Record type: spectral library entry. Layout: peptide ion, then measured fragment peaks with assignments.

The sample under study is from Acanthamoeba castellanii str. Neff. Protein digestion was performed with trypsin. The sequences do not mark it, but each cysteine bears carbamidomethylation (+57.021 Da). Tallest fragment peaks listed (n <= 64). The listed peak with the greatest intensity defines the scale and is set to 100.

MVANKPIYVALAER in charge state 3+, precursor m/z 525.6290
mass=101.071;height=5
mass=104.053;height=26 <imm. M>
mass=110.072;height=12
mass=120.081;height=22
mass=129.102;height=57
mass=130.087;height=7
mass=136.076;height=18 <imm. Y>
mass=143.118;height=5 <VA-CO internal>
mass=147.113;height=13
mass=157.134;height=6 <AL-CO internal>
mass=158.100;height=20
mass=171.113;height=12 <VA internal>
mass=175.119;height=16 <y1>
mass=181.097;height=5
mass=183.149;height=6 <PI-CO internal>
mass=185.129;height=4 <AL internal>
mass=195.088;height=6
mass=203.121;height=51 <a2>
mass=209.092;height=8
mass=210.025;height=11
mass=211.144;height=5 <PI internal>
mass=219.149;height=12
mass=226.118;height=14
mass=228.135;height=5
mass=231.115;height=14 <b2>
mass=233.128;height=5
mass=239.114;height=12
mass=243.146;height=6 <NK internal>
mass=275.172;height=5
mass=297.155;height=6
mass=352.198;height=5
mass=371.173;height=4
mass=375.199;height=17 <y3>
mass=448.232;height=15
mass=461.215;height=5
mass=488.282;height=19 <y4>
mass=489.274;height=5
mass=559.319;height=51 <y5>
mass=561.318;height=22
mass=579.324;height=12
mass=658.388;height=24 <y6>
mass=675.379;height=10
mass=678.389;height=6
mass=683.347;height=15
mass=687.379;height=5
mass=692.358;height=18
mass=750.409;height=5
mass=754.422;height=7 <b7>
mass=786.421;height=6
mass=793.408;height=8
mass=796.428;height=13
mass=803.440;height=9 <y7-H2O>
mass=806.465;height=6
mass=821.448;height=19 <y7>
mass=823.384;height=10
mass=880.436;height=9
mass=895.504;height=9
mass=917.492;height=6 <b8>
mass=934.526;height=6 <y8>
mass=937.460;height=14
mass=938.449;height=5
mass=950.489;height=4
mass=1031.586;height=100 <y9>
mass=1033.579;height=5
Confidence: high, 99%